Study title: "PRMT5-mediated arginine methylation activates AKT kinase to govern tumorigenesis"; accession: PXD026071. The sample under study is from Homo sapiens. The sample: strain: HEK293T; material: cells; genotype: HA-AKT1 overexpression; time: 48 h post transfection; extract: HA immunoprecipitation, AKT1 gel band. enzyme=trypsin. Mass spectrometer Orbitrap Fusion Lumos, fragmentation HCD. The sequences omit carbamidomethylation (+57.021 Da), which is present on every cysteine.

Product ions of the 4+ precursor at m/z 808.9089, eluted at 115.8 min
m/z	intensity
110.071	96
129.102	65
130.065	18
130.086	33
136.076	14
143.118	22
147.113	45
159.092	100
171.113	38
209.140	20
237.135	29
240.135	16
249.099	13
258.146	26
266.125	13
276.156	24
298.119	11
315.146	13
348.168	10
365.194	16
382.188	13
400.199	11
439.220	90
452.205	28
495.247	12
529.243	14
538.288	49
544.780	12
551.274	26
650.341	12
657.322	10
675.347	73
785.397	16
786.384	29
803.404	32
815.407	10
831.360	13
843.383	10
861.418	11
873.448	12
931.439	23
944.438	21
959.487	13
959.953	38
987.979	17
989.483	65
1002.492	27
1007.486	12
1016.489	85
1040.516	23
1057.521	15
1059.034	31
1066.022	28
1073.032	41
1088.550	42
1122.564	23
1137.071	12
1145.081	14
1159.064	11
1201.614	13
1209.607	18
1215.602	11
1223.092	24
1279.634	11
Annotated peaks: {"147.113": "y1", "276.156": "y2", "439.220": "y3", "538.288": "y4", "675.347": "y5", "803.404": "y6", "989.483": "y7", "495.247": "y7++", "1088.550": "y8", "544.780": "y8++", "1145.081": "y18++", "1209.607": "y19++", "1002.492": "y25+++", "1040.516": "y27+++", "171.113": "b2", "944.438": "b10", "1057.521": "b11", "987.979": "b18++", "1016.489": "b19++", "1073.032": "b20++", "1122.564": "b21++", "1215.602": "b22++", "1279.634": "b23++", "129.102": "y1-H2O", "130.086": "y1-NH3", "258.146": "y2-H2O", "785.397": "y6-H2O", "786.384": "y6-NH3", "1007.486": "b19-H2O++", "143.118": "a2", "209.140": "internal HV-CO", "237.135": "internal HV", "266.125": "internal QH", "315.146": "internal WQ", "365.194": "internal QHV", "400.199": "internal HVY", "452.205": "internal WQH", "529.243": "internal HVYE", "551.274": "internal VWQH", "110.071": "Imm-H", "136.076": "Imm-Y", "159.092": "Imm-W"}
Possible peptides:
#1 LGGGSEDAKEIMQHRFFAGIVWQHVYEK (0.99)
Modifications: none; Precursor mass error: +4.4 ppm; Cleavages seen: 16 of 27; Protein: RAC-alpha serine/threonine-protein kinase (AKT1, P31749); Measured neutral mass: 3231.606 Da; Order not fixed by the main ion series: G4-K9, M12-A18